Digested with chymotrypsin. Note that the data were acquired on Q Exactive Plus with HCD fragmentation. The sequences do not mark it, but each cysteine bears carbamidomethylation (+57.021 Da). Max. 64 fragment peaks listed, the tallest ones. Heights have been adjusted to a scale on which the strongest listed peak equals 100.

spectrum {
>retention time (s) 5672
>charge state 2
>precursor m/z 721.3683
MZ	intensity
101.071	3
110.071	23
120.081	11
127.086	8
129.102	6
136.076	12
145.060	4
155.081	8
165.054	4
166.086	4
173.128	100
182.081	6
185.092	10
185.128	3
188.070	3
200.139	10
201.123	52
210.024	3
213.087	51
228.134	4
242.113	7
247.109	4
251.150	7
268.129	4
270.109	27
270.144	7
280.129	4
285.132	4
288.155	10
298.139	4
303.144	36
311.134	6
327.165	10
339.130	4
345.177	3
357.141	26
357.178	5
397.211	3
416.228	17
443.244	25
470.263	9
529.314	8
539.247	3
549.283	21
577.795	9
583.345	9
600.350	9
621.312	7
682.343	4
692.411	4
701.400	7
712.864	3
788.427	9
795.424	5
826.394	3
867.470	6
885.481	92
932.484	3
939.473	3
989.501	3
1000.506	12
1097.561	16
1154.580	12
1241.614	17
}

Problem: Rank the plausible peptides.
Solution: SLSGPDPSTAILHF
Posterior probability: 0.99
Not ruled out: none in contention

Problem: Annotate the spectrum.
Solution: 110.071 = imm H, 120.081 = imm F, 127.086 = int. GP-CO, 145.060 = int. SG, 155.081 = int. GP, 166.086 = y1, 173.128 = a2, 185.092 = int. PS, 185.128 = int. AI, 201.123 = b2, 213.087 = int. PD, 242.113 = int. SGP, 251.150 = int. LH, 270.109 = int. GPD, 270.144 = b3-H2O, 285.132 = y2-H2O, 288.155 = b3, 303.144 = y2, 327.165 = b4-H2O, 345.177 = b4, 357.141 = int. SGPD, 357.178 = int. PSTA, 416.228 = y3, 443.244 = y8 2+, 470.263 = int. PSTAI, 529.314 = y4, 539.247 = b6-H2O, 549.283 = y10 2+, 577.795 = y11 2+, 583.345 = int. PSTAIL, 600.350 = y5, 621.312 = y12 2+, 701.400 = y6, 788.427 = y7, 867.470 = y8-H2O, 885.481 = y8, 1000.506 = y9, 1097.561 = y10, 1154.580 = y11, 1241.614 = y12

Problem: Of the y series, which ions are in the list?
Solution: y1, y2, y3, y4, y5, y6, y7, y8, y9, y10, y11 and y12.

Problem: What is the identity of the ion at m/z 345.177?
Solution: m/z 345.177 corresponds to b4, i.e. the first 4 residues (SLSG), charge 1+.

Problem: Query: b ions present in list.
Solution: b2, b3 and b4.